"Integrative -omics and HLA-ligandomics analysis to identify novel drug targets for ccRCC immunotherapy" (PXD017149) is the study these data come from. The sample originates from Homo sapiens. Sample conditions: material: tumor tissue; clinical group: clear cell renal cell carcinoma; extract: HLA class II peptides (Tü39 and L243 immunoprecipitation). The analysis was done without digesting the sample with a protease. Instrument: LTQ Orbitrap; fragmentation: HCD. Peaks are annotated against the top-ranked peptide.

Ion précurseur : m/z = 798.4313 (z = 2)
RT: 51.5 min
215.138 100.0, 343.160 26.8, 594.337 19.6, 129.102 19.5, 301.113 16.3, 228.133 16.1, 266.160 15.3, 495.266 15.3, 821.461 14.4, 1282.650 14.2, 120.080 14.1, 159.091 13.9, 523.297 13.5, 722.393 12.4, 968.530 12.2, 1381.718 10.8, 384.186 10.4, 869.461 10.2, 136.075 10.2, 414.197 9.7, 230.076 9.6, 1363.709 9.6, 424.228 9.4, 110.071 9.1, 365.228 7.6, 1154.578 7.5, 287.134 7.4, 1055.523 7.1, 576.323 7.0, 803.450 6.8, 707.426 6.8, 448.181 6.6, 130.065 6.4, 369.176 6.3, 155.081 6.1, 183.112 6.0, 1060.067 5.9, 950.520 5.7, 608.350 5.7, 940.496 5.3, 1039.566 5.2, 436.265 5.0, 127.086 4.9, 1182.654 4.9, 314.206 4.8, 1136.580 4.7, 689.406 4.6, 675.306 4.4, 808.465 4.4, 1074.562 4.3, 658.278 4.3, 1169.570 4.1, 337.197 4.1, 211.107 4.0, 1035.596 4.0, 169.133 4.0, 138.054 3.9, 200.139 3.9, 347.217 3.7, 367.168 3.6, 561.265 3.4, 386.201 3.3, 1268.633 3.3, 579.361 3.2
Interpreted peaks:
ion	m/z
y_2+ +PV	215.14
y_3+ +V	314.21
y_5+ +HK	579.36
y_8+ +ASA	808.47
y_10+ +NL	1035.60
y_11+ +F	1182.65
b_2+ +IN	228.13
b_3+ +D	343.16
b_4+ +A	414.20
b_5+ +F	561.27
b_6+ +N	675.31
b_12+	1282.65
b_13+ +V	1381.72
b_2-NH3+	211.11
b_6-NH3+	658.28
b_13-H2O+	1363.71
a_2+	200.14
a_4+	386.20
internal ND	230.08
internal HK	266.16
internal NDA	301.11
internal AHK	337.20
internal HKV	365.23
internal ASAH	367.17
internal SAHK	424.23
internal AHKV	436.27
internal NDAF	448.18
imm(H)	110.07
imm(F)	120.08
Ranked matches:
- INDAFNLASAHKVPV, very strong
Mods: none | Monoisotopic mass: 1594.8467 Da | Explained intensity: 54% | Backbone bonds with an ion: 9 of 14 | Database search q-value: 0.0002 | Protein: Aminopeptidase N (ANPEP, P15144) | Protein positions: 662-676 | Neutral mass: 1594.848 Da | Order not shown by the fragments: I1-N2, A8-A10, H11-K12, P14-V15